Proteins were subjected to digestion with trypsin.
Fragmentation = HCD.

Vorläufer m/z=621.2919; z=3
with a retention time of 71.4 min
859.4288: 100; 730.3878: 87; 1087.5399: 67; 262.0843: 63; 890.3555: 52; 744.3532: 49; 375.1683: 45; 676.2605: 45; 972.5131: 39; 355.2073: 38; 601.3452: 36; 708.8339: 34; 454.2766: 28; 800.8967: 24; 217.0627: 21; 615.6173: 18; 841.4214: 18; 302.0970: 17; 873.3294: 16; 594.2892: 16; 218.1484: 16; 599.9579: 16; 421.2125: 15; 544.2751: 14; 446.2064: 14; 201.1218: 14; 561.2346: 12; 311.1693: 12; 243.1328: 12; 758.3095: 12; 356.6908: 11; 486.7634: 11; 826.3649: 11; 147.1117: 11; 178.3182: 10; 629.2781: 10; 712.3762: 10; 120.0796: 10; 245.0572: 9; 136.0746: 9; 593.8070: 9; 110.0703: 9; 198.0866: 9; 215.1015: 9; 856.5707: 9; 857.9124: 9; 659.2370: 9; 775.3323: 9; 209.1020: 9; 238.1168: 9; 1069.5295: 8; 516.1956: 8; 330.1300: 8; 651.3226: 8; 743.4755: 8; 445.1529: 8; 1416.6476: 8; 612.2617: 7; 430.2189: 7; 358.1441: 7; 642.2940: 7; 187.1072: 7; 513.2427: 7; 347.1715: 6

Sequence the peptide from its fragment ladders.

The uncharged mass of the precursor at m/z 621.2919 (3+) is 1860.854 Da.

y ladder as read from the C-terminus, with water plus a proton (19.018) as the base:
y1 147.1117: +128.0939 = K
y2 218.1484: +71.0367 = A
y3 355.2073: +137.0589 = H
y4 454.2766: +99.0693 = V
y5 601.3452: +147.0686 = F
y6 730.3878: +129.0426 = E
y7 859.4288: +129.0410 = E
y8 972.5131: +113.0843 = L/I
y9 1087.5399: +115.0268 = D
y ion 1416.6476: +329.1077 = a gap (could be C(+125.05) + T, in either order)
What is left from the last y ion to MH+: 445.21 = a gap of unknown composition

b ladder (N-terminus first), start = proton (1.007):
b2 262.0843: +261.0770 = a gap (could be M(+15.99) + N, in either order)
b3 375.1683: +113.0840 = L/I
b4 446.2064: +71.0381 = A
b5 561.2346: +115.0282 = D
b6 676.2605: +115.0259 = D
b7 775.3323: +99.0718 = V
b8 890.3555: +115.0232 = D

These singly charged ions give only part of the sequence: <261.0770>LADDVDLEEFVHAK. Read L as L or I.

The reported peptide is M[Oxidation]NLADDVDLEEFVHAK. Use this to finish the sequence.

261.0770 Da is M[Oxidation]N, whose residues add up to 261.078.
The peptide's calculated mass is 1860.856 Da.

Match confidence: confident
Fragment annotation: 147.11 (y1+), 218.15 (y2+), 355.21 (y3+), 454.28 (y4+), 601.35 (y5+), 730.39 (y6+), 859.43 (y7+), 430.22 (y7++), 972.51 (y8+), 486.76 (y8++), 1087.54 (y9+), 544.28 (y9++), 593.81 (y10++), 651.32 (y11++), 1416.65 (y12+), 708.83 (y12++), 744.35 (y13++), 800.90 (y14++), 857.91 (y15++), 262.08 (b2+), 375.17 (b3+), 446.21 (b4+), 561.23 (b5+), 676.26 (b6+), 775.33 (b7+), 890.36 (b8+), 201.12 (y2-NH3+), 712.38 (y6-H2O+), 356.69 (y6-H2O++), 841.42 (y7-H2O+), 421.21 (y7-H2O++), 1069.53 (y9-H2O+), 198.09 (b2-CH4SO+), 245.06 (b2-NH3+), 311.17 (b3-CH4SO+), 358.14 (b3-NH3+), 612.26 (b6-CH4SO+), 659.24 (b6-NH3+), 758.31 (b7-NH3+), 873.33 (b8-NH3+), 347.17 (a3+), 599.96 (parent-CH4SO+++), 615.62 (parent-NH3+++), 187.11 (int(DV-CO)), 209.10 (int(HA)), 215.10 (int(DV)), 243.13 (int(LE)), 302.10 (int(ADD)), 330.13 (int(DDV)), 445.15 (int(DDVD)), 513.24 (int(EFVH)), 110.07 (immonium H), 120.08 (immonium F)